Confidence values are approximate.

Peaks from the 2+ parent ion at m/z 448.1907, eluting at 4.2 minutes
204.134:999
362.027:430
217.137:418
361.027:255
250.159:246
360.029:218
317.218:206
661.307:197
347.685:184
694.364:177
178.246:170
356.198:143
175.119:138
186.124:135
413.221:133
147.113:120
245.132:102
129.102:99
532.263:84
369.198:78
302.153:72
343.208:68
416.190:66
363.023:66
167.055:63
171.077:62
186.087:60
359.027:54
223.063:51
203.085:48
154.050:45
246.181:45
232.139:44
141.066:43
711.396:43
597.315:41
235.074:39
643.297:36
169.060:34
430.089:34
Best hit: SM(ox)EYGHR [fairly high, 90%]
Modified residues: oxidation on M2 | Elemental formula: C36H54N12O13S | Calculated mass: 894.3654 Da | Backbone bonds with an ion: 4 of 6 | Order taken from the database: S1-M2, G5-H6
Ion assignments: {"661.307": "y5", "175.119": "y1", "532.263": "y4", "369.198": "y3", "416.190": "prec-CH4SO++", "171.077": "b2-CH4SO", "235.074": "b2", "643.297": "y5-H2O"}

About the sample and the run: The specimen is from Moorella thermoacetica ATCC 39073. Conditions of this sample: strain: ATCC 39073. Proteins were subjected to digestion with trypsin. Instrument: Orbitrap Fusion Lumos, HCD.